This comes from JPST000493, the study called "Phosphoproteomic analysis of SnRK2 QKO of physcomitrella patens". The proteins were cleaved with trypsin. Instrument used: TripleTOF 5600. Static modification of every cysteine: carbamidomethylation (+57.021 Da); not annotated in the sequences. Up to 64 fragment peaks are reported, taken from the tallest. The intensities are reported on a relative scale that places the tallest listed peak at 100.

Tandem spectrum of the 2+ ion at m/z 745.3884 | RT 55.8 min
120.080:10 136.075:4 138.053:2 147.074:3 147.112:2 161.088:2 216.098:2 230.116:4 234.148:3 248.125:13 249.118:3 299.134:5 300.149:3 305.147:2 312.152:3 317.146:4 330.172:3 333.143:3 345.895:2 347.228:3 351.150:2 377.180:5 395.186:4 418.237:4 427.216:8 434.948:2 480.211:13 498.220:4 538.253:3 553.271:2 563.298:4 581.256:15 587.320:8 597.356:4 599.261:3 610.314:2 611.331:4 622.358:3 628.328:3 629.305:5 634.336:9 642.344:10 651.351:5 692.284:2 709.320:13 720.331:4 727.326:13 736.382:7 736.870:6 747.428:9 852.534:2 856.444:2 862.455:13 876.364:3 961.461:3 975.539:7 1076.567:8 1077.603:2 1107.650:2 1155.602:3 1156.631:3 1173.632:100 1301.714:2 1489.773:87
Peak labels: y11 = 1173.632; precursor = 1489.773; y8 = 862.455; y12-H2O 2+ = 642.344; y6 = 634.336; y7 = 747.428; y10 = 1076.567; int(PTLD) = 427.216; y11 2+ = 587.320; y9 = 975.539; precursor-H2O 2+ = 736.382; precursor-NH3 2+ = 736.870; y12 2+ = 651.351; b3-H2O = 299.134; b3 = 317.146; b5-NH3 = 498.220; y5 = 563.298; y3 = 347.228; b6 = 628.328; y2 = 234.148; y11-NH3 = 1156.631; y12 = 1301.714; b6-H2O = 610.314; b8 = 856.444; int(SQ) = 216.098; y1 = 147.112
Interpretation: TSQPTLDLASELSK (confidence 99%)
Monoisotopic mass: 1488.7672 Da; Error: -3.3 ppm; Bonds covered: 11 of 13; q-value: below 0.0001; Neutral mass: 1488.762 Da; Residues whose order the peaks leave open: T1-S2, S10-E11